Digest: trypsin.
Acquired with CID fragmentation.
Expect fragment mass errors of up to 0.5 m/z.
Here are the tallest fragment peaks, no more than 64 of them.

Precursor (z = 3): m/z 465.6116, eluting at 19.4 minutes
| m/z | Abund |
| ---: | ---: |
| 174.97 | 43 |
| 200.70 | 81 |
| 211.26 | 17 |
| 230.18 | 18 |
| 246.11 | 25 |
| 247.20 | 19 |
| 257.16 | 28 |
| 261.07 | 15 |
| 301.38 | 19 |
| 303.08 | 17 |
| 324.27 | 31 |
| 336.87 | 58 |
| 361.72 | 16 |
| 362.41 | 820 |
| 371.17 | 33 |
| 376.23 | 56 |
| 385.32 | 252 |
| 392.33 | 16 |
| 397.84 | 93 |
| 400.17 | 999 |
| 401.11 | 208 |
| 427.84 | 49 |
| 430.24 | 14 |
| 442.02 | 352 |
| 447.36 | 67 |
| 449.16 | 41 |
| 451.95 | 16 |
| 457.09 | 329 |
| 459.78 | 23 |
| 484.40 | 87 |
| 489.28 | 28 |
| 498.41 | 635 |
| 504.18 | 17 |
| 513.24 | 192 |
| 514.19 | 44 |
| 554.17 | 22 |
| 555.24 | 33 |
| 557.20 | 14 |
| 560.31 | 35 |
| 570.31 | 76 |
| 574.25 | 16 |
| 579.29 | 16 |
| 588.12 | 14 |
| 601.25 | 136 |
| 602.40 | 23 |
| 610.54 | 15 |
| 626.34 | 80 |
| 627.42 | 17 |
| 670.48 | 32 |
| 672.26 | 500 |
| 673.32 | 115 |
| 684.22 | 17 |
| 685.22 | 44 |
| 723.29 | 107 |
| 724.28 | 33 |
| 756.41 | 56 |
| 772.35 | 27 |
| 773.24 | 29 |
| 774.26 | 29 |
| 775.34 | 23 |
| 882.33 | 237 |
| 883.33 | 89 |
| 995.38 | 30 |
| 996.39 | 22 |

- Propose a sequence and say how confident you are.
  [+229.1629]-ELEAPLIPQR, secure, 99%

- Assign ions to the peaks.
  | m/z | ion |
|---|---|
| 174.97 | y1 |
| 400.17 | y3 |
| 200.70 | y3(2+) |
| 513.24 | y4 |
| 257.16 | y4(2+) |
| 626.34 | y5 |
| 723.29 | y6 |
| 362.41 | y6(2+) |
| 397.84 | y7(2+) |
| 601.25 | b3 |
| 672.26 | b4 |
| 385.32 | b5(2+) |
| 882.33 | b6 |
| 442.02 | b6(2+) |
| 995.38 | b7 |
| 498.41 | b7(2+) |
| 376.23 | b5-H2O(2+) |
| 489.28 | b7-H2O(2+) |
| 401.11 | y3+i |
| 514.19 | y4+i |
| 602.40 | b3+i |
| 627.42 | y5+i |
| 673.32 | b4+i |
| 724.28 | y6+i |
| 883.33 | b6+i |
| 996.39 | b7+i |

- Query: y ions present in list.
  y1, y3, y4, y5, y6 and y7.

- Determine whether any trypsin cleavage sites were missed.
  None were missed.